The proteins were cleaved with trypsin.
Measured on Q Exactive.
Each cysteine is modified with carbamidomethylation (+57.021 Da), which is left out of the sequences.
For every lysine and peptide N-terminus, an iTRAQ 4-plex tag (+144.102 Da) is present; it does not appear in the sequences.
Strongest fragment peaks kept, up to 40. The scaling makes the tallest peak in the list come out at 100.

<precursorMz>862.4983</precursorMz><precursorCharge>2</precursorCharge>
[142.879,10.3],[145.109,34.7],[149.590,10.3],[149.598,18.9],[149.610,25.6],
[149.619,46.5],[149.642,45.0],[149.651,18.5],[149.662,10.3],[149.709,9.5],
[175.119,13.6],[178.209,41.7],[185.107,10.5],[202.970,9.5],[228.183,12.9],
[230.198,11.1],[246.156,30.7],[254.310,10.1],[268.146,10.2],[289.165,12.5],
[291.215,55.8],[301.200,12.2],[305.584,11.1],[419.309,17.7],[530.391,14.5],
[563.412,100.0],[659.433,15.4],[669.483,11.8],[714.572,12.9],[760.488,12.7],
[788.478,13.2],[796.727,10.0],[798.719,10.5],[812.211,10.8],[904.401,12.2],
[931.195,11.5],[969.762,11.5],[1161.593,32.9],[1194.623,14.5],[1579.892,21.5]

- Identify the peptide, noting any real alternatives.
  LKEEEEDKK (98%)

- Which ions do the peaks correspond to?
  [(563.412, "y2"), (291.215, "y1"), (145.109, "whole tag"), (1161.593, "b7"), (659.433, "b3"), (530.391, "b2"), (788.478, "b4"), (230.198, "a1")]

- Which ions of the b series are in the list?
  b2, b3, b4 and b7.

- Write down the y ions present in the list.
  y1 and y2.

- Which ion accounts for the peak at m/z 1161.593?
  At m/z 1161.593: b7, corresponding to the first 7 residues (LKEEEED), charge 1+.

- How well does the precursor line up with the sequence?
  The theoretical value, m/z 862.4998, yields a relative error of -1.8 ppm.